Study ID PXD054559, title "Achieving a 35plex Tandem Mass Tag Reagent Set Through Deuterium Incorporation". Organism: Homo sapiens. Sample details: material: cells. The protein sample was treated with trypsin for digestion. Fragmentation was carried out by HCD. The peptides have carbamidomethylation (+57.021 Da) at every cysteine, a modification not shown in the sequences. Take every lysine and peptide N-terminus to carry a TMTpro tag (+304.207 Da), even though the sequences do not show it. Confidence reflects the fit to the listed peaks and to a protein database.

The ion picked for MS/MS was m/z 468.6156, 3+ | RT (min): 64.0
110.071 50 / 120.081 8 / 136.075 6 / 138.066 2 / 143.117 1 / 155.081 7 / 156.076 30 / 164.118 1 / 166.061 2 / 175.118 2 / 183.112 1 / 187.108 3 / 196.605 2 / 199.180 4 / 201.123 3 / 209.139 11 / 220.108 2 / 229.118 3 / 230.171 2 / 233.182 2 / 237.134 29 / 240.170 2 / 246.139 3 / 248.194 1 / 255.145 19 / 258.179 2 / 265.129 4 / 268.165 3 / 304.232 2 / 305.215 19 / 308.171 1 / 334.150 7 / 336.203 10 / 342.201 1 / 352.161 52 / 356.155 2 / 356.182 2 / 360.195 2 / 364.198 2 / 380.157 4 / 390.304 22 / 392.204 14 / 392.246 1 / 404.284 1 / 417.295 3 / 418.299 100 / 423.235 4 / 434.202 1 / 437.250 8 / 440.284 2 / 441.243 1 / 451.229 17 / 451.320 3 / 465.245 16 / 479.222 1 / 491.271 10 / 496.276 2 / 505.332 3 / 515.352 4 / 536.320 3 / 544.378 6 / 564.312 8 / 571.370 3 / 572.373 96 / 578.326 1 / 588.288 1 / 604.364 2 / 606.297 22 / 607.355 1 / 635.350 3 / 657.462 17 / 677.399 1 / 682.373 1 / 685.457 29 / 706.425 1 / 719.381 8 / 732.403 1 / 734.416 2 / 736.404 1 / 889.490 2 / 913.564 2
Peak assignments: 156.076 y1, 255.145 y2, 392.204 y3, 196.605 y3++, 491.271 y4, 246.139 y4++, 606.297 y5, 719.381 y6, 360.195 y6++, 889.490 y8, 418.299 b1, 515.352 b2, 572.373 b3, 685.457 b4, 913.564 b6, 138.066 y1-H2O, 237.134 y2-H2O, 588.288 y5-H2O, 390.304 a1, 544.378 a3, 657.462 a4, 155.081 int. PG, 201.123 int. ID-CO, 229.118 int. ID, 268.165 int. PGL, 336.203 int. VHV, 342.201 int. LID, 352.161 int. DVH, 451.229 int. DVHV, 465.245 int. IDVH, 496.276 int. PGLID, 110.071 imm(H), 305.215 whole tag
Suggested sequence: LPGLIDVHVH
Estimated confidence: 0.99
Mods: only the fixed ones | Chemical formula: C59[13C]7H107N15[15N]2O16 | Calculated mass: 1402.8257 Da | Precursor mass error: -0.5 ppm | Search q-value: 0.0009 | Species: Homo sapiens | Measured neutral mass: 1402.825 Da | Residues whose order the peaks leave open: none